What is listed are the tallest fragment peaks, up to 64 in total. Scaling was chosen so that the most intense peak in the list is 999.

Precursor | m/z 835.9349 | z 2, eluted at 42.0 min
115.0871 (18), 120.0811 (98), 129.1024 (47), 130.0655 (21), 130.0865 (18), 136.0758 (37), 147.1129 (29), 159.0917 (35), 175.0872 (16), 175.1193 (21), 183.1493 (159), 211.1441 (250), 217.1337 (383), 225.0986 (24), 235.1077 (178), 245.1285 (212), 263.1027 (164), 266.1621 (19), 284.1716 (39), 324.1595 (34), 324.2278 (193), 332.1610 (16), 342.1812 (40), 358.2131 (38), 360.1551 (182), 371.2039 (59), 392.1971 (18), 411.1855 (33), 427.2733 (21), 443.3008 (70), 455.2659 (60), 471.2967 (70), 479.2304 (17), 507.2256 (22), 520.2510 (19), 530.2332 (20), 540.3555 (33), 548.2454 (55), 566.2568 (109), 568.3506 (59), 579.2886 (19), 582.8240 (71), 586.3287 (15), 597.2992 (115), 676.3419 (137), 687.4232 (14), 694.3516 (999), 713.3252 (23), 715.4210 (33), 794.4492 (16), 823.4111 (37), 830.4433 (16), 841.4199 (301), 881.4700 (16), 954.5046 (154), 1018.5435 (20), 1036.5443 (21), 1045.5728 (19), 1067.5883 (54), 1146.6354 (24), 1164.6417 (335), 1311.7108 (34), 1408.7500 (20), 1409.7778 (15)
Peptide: DFPFPLLFPPESHK
Confidence in the match: 0.99
Mods: none; Chemical formula: C83H115N17O20; Explained intensity: 89%; Cleavages seen: 11 of 13
Assigned peaks:
m/z 694.35: y6
m/z 217.13: internal-FP-CO
m/z 1164.64: y10
m/z 841.42: y7
m/z 211.14: internal-PL
m/z 245.13: internal-FP
m/z 324.23: internal-PLL
m/z 360.16: b3
m/z 235.11: a2
m/z 263.10: b2
m/z 183.15: internal-PL-CO
m/z 954.50: y8
m/z 676.34: y6-H2O
m/z 597.30: y5
m/z 120.08: imm. F
m/z 582.82: y10^2+
m/z 471.30: internal-FPLL
m/z 455.27: internal-PFPL
m/z 371.20: y3
m/z 568.35: internal-PFPLL
m/z 548.25: internal-PPESH
m/z 1067.59: y9
m/z 129.10: y1-H2O
m/z 342.18: internal-PFP
m/z 284.17: y2
m/z 358.21: internal-FPL
m/z 823.41: y7-H2O
m/z 1311.71: y11
m/z 715.42: internal-PFPLLF
m/z 411.19: internal-PPES
m/z 147.11: y1
m/z 1146.64: y10-H2O
m/z 225.10: internal-SH
m/z 507.23: b4
m/z 1408.75: y12
m/z 579.29: y5-H2O
m/z 266.16: y2-H2O
m/z 392.20: internal-FPF
m/z 130.09: y1-NH3
m/z 479.23: a4
m/z 332.16: a3
m/z 830.44: b7

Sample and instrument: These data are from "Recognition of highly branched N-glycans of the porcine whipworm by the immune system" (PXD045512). Species sampled: Trichuris suis. The enzyme used for digestion was trypsin. The measurements were made on Q Exactive.